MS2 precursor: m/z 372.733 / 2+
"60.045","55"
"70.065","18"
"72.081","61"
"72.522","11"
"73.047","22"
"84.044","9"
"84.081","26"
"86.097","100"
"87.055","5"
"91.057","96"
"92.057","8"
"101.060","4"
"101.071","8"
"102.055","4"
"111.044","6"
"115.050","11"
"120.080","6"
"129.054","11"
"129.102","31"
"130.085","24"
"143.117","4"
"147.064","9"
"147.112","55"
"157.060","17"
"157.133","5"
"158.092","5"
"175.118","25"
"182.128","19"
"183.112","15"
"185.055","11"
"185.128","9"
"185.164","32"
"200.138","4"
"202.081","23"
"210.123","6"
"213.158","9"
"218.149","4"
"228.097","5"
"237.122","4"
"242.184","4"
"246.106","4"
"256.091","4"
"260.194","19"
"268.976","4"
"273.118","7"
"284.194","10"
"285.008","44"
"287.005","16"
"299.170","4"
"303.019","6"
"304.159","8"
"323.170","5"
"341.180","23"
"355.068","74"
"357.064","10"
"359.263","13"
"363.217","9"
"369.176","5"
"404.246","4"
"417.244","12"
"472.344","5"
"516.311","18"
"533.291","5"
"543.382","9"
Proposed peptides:
1) SNAIVIK - 0.99
Mods: none
Chemical formula: C33H61N9O10
Calculated monoisotopic mass: 743.4541 Da
Share of listed intensity explained: 43%
Bond coverage: 5 of 6
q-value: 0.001
Species: Nitrospira moscoviensis
Measured neutral mass: 743.451 Da
Stretches of unproven order: S1-N2
Fragment ions: y1 +K at 147.112, y2 +I at 260.194, y3 +V at 359.263, y4 +I at 472.344, y5 +A at 543.382, b2 +SN at 202.081, b3 +A at 273.118, y1-H2O at 129.102, y1-NH3 at 130.085, y2-H2O at 242.184, b2-NH3 at 185.055, b3-NH3 at 256.091, b4-NH3 at 369.176, a1 at 60.045, AIV internal at 284.194, NAI internal at 299.170, imm V at 72.081, imm K-NH3 at 84.081, imm L/I at 86.097, imm N at 87.055

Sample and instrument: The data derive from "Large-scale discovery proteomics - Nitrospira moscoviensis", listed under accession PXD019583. The sample is from Nitrospira moscoviensis. Sample conditions: run type: fraction series; strain: M-1; genome: NZ_CP011801.1; material: cells; medium: NOB mineral salts medium with nitrite; setting: membrane bioreactor, steady state; extract: soluble protein fraction, high pH reversed-phase fractionated; fraction: high pH fraction 2. For digestion, trypsin was used. Note that the instrument was Q Exactive.